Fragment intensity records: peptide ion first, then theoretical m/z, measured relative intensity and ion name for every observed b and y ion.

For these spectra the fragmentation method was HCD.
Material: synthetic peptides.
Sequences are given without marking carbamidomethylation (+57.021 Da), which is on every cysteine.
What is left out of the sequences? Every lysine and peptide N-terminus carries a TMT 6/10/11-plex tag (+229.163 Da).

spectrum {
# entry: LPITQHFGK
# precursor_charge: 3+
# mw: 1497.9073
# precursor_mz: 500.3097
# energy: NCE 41
* {343.2543, 1.00} <b1>
* {433.2972, 0.87} <y2>
* {580.3656, 0.86} <y3>
* {553.3911, 0.40} <b3>
* {654.4388, 0.27} <b4>
* {782.4974, 0.22} <b5>
* {440.3070, 0.15} <b2>
* {717.4245, 0.15} <y4>
* {376.2757, 0.14} <y1>
* {359.2159, 0.10} <y4^2>
* {423.2452, 0.03} <y5^2>
* {460.2818, 0.02} <b6^2>
* {578.8375, 0.02} <y8^2>
* {473.7690, 0.01} <y6^2>
* {845.4831, 0.01} <y5>
* {946.5308, 0.01} <y6>
}

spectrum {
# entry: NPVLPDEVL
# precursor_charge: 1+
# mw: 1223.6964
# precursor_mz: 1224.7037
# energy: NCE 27
* {653.4184, 1.00} <b4>
* {540.3343, 0.28} <b3>
* {344.2131, 0.19} <b1>
* {881.4979, 0.16} <y8>
* {1093.6091, 0.16} <b8>
* {865.4981, 0.13} <b6>
* {994.5406, 0.11} <b7>
* {572.2926, 0.07} <y5>
* {685.3767, 0.04} <y6>
* {441.2659, 0.02} <b2>
}

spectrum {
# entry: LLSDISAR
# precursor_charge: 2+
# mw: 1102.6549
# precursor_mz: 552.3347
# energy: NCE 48
* {658.3973, 1.00} <b4>
* {446.2722, 0.84} <y4>
* {175.1190, 0.77} <y1>
* {343.2543, 0.52} <b1>
* {456.3383, 0.21} <b2>
* {246.1561, 0.13} <y2>
* {543.3704, 0.13} <b3>
* {333.1881, 0.11} <y3>
* {761.4152, 0.08} <y7>
* {771.4814, 0.07} <b5>
* {648.3311, 0.06} <y6>
* {561.2991, 0.05} <y5>
* {858.5134, 0.04} <b6>
}

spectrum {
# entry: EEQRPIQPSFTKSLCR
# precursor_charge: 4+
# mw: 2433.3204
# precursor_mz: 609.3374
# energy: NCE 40
* {662.8658, 1.00} <y9^2>
* {175.1190, 0.61} <y1>
* {488.2554, 0.57} <b2>
* {386.7112, 0.43} <b4^2>
* {555.8089, 0.42} <b7^2>
* {754.0768, 0.33} <b15^3>
* {359.2128, 0.32} <b1>
* {831.9636, 0.31} <y12^2>
* {649.6981, 0.28} <y14^3>
* {616.3140, 0.24} <b3>
* {663.0386, 0.24} <b13^3>
* {1324.7245, 0.21} <y9>
* {491.7796, 0.17} <b6^2>
* {535.2657, 0.17} <y4>
* {647.8513, 0.17} <b9^2>
* {614.3395, 0.15} <y8^2>
* {726.8951, 0.15} <y10^2>
* {634.0280, 0.11} <b12^3>
* {268.1365, 0.10} <y4^2>
* {570.8235, 0.10} <y7^2>
* {700.7333, 0.10} <b14^3>
* {721.3855, 0.08} <b10^2>
* {772.4151, 0.08} <b4>
* {783.4372, 0.07} <y11^2>
* {335.1496, 0.06} <y2>
* {446.7654, 0.06} <y5^2>
* {448.2337, 0.06} <y3>
* {497.2893, 0.06} <y6^2>
* {692.7122, 0.06} <y15^3>
* {771.9093, 0.06} <b11^2>
* {1227.6718, 0.06} <y8>
* {1110.6105, 0.04} <b7>
* {1140.6396, 0.04} <y7>
* {604.3353, 0.03} <b8^2>
* {1452.7831, 0.03} <y10>
}

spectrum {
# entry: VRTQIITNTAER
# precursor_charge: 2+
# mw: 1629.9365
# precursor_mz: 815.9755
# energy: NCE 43
* {175.1190, 1.00} <y1>
* {578.3560, 0.15} <b8^2>
* {329.2386, 0.13} <b1>
* {470.8107, 0.10} <b6^2>
* {521.3345, 0.09} <b7^2>
* {375.1987, 0.07} <y3>
* {804.4210, 0.06} <y7>
* {1456.8322, 0.06} <b11>
* {304.1616, 0.05} <y2>
* {485.3397, 0.05} <b2>
* {586.3874, 0.05} <b3>
* {628.8798, 0.05} <b9^2>
* {691.3369, 0.05} <y6>
* {714.4460, 0.05} <b4>
* {827.5300, 0.05} <b5>
* {1146.6113, 0.05} <y10>
* {476.2463, 0.03} <y4>
* {590.2892, 0.03} <y5>
* {728.9197, 0.03} <b11^2>
* {917.5051, 0.03} <y8>
* {1041.6617, 0.03} <b7>
* {1045.5636, 0.03} <y9>
* {1155.7047, 0.03} <b8>
* {940.6141, 0.02} <b6>
}

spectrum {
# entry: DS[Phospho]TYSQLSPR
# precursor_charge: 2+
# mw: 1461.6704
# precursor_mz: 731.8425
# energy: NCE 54
* {345.1971, 1.00} <b1>
* {175.1190, 0.74} <y1>
* {272.1717, 0.54} <y2>
* {359.2037, 0.14} <y3>
* {472.2878, 0.05} <y4>
* {687.3784, 0.04} <y6>
* {850.4418, 0.04} <y7>
}

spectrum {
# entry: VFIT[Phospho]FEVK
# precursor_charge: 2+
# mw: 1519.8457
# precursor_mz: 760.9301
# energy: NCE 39
* {329.2386, 1.00} <b1>
* {476.3070, 0.84} <b2>
* {376.2757, 0.72} <y1>
* {475.3441, 0.56} <y2>
* {751.4551, 0.38} <y4>
* {589.3911, 0.29} <b3>
* {604.3867, 0.26} <y3>
}

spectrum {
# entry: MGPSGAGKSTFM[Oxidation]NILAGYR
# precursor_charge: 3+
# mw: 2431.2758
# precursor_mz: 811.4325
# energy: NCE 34
* {361.2107, 1.00} <b1>
* {175.1190, 0.67} <y1>
* {418.2321, 0.67} <b2>
* {572.8311, 0.67} <b8^2>
* {666.8709, 0.67} <b10^2>
* {1036.5435, 0.67} <y18^2>
* {616.3471, 0.33} <b9^2>
* {740.4052, 0.33} <b11^2>
* {870.9443, 0.33} <b13^2>
}

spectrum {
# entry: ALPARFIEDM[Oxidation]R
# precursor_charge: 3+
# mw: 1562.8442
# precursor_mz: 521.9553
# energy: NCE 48
* {414.2914, 1.00} <b2>
* {301.2073, 0.66} <b1>
* {175.1190, 0.40} <y1>
* {369.7448, 0.26} <b5^2>
* {621.8558, 0.15} <b9^2>
* {322.1544, 0.13} <y2>
* {564.3423, 0.11} <b8^2>
* {582.3813, 0.11} <b4>
* {443.2790, 0.08} <b6^2>
* {499.8211, 0.06} <b7^2>
* {511.3441, 0.04} <b3>
}

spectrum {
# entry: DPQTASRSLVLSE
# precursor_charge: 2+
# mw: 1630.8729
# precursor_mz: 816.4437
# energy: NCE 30
* {345.1971, 1.00} <b1>
* {1287.6903, 0.65} <y12>
* {699.4011, 0.21} <b11^2>
* {642.8591, 0.20} <b10^2>
* {742.9172, 0.15} <b12^2>
* {235.0925, 0.08} <y2>
* {593.3249, 0.07} <b9^2>
* {493.2668, 0.06} <b7^2>
* {742.3933, 0.06} <b5>
* {671.3562, 0.04} <b4>
* {1062.5790, 0.04} <y10>
* {148.0604, 0.03} <y1>
* {348.1765, 0.03} <y3>
* {536.7828, 0.03} <b8^2>
* {570.3085, 0.03} <b3>
* {829.4253, 0.02} <b6>
* {890.4942, 0.02} <y8>
* {961.5313, 0.02} <y9>
* {1185.6425, 0.02} <b9>
* {1190.6376, 0.02} <y11>
}

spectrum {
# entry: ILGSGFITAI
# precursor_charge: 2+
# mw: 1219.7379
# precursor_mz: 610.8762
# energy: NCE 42
* {657.4133, 1.00} <b5>
* {804.4817, 0.76} <b6>
* {343.2543, 0.23} <b1>
* {456.3383, 0.17} <b2>
* {600.3918, 0.17} <b4>
* {203.1390, 0.13} <y2>
* {132.1019, 0.12} <y1>
* {513.3598, 0.10} <b3>
* {917.5658, 0.07} <b7>
* {304.1867, 0.02} <y3>
* {1018.6135, 0.01} <b8>
}

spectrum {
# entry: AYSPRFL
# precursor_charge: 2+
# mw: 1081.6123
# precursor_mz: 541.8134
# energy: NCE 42
* {551.3027, 1.00} <b3>
* {464.2707, 0.57} <b2>
* {301.2073, 0.54} <b1>
* {402.7319, 0.38} <b5^2>
* {532.3242, 0.18} <y4>
* {279.1703, 0.17} <y2>
* {782.4196, 0.11} <y6>
* {619.3562, 0.09} <y5>
* {132.1019, 0.08} <y1>
* {648.3555, 0.06} <b4>
* {435.2714, 0.02} <y3>
* {476.2661, 0.02} <b6^2>
}

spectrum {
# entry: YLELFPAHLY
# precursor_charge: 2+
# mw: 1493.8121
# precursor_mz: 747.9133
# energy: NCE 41
* {635.3602, 1.00} <b3>
* {748.4443, 0.86} <b4>
* {895.5127, 0.63} <b5>
* {393.2336, 0.23} <b1>
* {506.3176, 0.21} <b2>
* {1063.6025, 0.14} <b7>
* {992.5654, 0.07} <b6>
* {432.2242, 0.05} <y3>
* {182.0812, 0.02} <y1>
* {295.1652, 0.02} <y2>
* {600.3140, 0.02} <y5>
}

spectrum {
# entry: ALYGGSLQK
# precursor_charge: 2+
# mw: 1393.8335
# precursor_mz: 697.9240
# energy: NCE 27
* {414.2914, 1.00} <b2>
* {301.2073, 0.83} <b1>
* {577.3547, 0.72} <b3>
* {818.4933, 0.68} <y6>
* {981.5566, 0.63} <y7>
* {376.2757, 0.49} <y1>
* {1094.6407, 0.35} <y8>
* {504.3343, 0.28} <y2>
* {761.4719, 0.24} <y5>
* {1019.5723, 0.23} <b8>
* {634.3762, 0.18} <b4>
* {778.4297, 0.17} <b6>
* {617.4184, 0.15} <y3>
* {691.3976, 0.15} <b5>
* {891.5137, 0.14} <b7>
* {704.4504, 0.13} <y4>
* {547.8240, 0.05} <y8^2>
}